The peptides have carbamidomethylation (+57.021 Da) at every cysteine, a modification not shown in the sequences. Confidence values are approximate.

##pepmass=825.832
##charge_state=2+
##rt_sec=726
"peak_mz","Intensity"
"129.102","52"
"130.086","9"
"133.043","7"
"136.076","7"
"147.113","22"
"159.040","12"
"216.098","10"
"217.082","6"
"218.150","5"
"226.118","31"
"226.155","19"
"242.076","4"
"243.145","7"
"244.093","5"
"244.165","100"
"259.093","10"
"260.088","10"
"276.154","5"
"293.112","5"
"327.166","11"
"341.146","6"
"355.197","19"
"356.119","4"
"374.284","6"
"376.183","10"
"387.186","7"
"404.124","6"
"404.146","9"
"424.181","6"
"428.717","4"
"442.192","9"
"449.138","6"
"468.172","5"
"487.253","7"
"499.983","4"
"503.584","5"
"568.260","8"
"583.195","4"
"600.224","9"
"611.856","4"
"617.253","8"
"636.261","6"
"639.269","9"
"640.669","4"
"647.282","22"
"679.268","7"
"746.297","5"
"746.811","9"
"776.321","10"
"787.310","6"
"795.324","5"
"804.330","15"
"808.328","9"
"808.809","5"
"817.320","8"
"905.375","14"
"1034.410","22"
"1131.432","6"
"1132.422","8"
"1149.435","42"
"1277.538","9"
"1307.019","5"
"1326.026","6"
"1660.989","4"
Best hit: (carb)-DTNKDEEECNEPK [0.99]
Modified residues: carbamylation on the N-terminus
Molecular formula: C63H99N19O31S
Explained intensity: 68%
Bonds covered: 11 of 12
Species: Homo sapiens
Order not fixed by the main ion series: N10-E11
Peak assignments: 147.113: y1 | 244.165: y2 | 487.253: y4 | 647.282: y5 | 776.321: y6 | 905.375: y7 | 1034.410: y8 | 1149.435: y9 | 1277.538: y10 | 639.269: y10++ | 746.811: y12++ | 159.040: b1 | 260.088: b2 | 617.253: b5 | 746.297: b6 | 129.102: y1-H2O | 130.086: y1-NH3 | 226.155: y2-H2O | 355.197: y3-H2O | 1131.432: y9-H2O | 1132.422: y9-NH3 | 242.076: b2-H2O | 356.119: b3-H2O | 600.224: b5-NH3 | 817.320: prec-NH3++ | 216.098: internal-TN | 243.145: internal-NK | 244.093: internal-NE | 259.093: internal-EE | 341.146: internal-NEP | 404.124: internal-ECN | 133.043: imm C(cam)

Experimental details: Taxon: Homo sapiens. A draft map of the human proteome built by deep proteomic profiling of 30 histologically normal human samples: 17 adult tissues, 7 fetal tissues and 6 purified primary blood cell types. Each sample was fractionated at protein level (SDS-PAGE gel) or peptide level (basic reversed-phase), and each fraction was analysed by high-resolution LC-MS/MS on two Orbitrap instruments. The sample: clinical group: histologically normal; time: adult; material: CD4+ T cells; extract: basic reversed-phase peptide fractionation; method: basic reversed-phase fractionation, LTQ Orbitrap Elite; fraction: 20. Proteolysis: trypsin. Ions fragmented via HCD.